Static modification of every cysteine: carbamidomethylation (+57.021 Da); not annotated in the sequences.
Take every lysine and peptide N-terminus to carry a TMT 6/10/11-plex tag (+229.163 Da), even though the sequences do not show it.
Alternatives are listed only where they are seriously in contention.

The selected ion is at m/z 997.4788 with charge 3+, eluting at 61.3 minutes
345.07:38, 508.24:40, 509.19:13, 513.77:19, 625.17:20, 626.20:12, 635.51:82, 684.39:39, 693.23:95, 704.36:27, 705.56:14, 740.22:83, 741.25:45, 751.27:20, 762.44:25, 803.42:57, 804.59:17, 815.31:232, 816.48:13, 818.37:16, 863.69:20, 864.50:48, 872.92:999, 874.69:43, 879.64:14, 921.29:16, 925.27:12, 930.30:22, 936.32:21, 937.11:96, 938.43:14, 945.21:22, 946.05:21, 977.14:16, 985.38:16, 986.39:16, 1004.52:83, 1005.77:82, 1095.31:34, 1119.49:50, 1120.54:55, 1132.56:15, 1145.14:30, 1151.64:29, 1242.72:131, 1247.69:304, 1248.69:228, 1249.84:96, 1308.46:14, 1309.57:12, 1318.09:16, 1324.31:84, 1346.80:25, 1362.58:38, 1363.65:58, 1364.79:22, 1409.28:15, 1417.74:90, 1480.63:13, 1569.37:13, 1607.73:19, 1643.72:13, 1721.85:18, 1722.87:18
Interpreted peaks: b1 (345.07); b2 (508.24); b2 iso1 (509.19); b4 (704.36); b5 (803.42); b5 iso1 (804.59); y13(2+) (930.30); b14(2+) (936.32); y6 (1004.52); y7 (1119.49); b9 (1247.69); b9 iso1 (1248.69); y9 (1362.58)
Ranked matches:
1. DYPVVSIEDPFDQDDWGAWQK + a sodium ion in place of a proton (+21.982 Da) (site open), strong, 90%
Protein: Alpha-enolase (ENO1, P06733); Organism: Homo sapiens; Neutral mass: 2989.415 Da

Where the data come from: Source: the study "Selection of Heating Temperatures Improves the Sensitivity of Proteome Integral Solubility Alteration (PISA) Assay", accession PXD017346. The specimen is from Homo sapiens. Recorded for this sample: material: cell line lysate. Digestion protease: trypsin. Instrument: Orbitrap Fusion, CID. Fragments were measured at unit resolution, so match them within 0.5 m/z.